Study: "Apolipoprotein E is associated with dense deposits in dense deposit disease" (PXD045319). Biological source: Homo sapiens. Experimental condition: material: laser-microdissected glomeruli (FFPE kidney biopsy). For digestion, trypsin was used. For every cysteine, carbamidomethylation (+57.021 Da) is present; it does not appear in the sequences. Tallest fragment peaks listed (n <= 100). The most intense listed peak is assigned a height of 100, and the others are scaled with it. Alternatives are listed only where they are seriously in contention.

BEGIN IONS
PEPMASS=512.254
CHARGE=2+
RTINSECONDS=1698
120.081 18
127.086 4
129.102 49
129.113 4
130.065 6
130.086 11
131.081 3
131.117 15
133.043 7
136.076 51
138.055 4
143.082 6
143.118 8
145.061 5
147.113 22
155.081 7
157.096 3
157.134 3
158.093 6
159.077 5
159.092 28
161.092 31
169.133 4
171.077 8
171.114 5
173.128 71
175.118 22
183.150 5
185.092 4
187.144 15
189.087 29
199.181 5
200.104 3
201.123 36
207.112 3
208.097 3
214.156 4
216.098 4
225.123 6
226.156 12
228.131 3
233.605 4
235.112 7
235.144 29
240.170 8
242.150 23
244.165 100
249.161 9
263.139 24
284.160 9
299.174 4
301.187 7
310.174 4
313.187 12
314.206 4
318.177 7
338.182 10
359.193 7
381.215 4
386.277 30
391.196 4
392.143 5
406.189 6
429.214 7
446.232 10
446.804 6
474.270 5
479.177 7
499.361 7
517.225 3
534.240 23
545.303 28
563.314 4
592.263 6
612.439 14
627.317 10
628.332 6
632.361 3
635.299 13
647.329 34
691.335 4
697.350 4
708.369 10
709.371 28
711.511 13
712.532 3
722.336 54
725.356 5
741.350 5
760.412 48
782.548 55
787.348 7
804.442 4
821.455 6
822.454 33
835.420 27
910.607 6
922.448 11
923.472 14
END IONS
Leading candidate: TSLSFQ[+0.9840]DPK
Confidence in the match: 98%
Mods: deamidation on Q6; Molecular formula: C45H70N10O17; Theoretical neutral mass: 1022.4920 Da; Bonds covered: 7 of 8; Protein match: Nestin (NES, P48681); Position in protein: 322-330; Stretches of unproven order: F5-Q6
Matched peaks: 147.113 [y1] | 244.165 [y2] | 359.193 [y3] | 635.299 [y5] | 722.336 [y6] | 835.420 [y7] | 922.448 [y8] | 189.087 [b2] | 129.102 [y1-H2O] | 130.086 [y1-NH3] | 226.156 [y2-H2O] | 171.077 [b2-H2O] | 284.160 [b3-H2O] | 161.092 [a2] | 392.143 [int. FQ[+0.9840]D] | 479.177 [int. SFQ[+0.9840]D] | 120.081 [imm. F]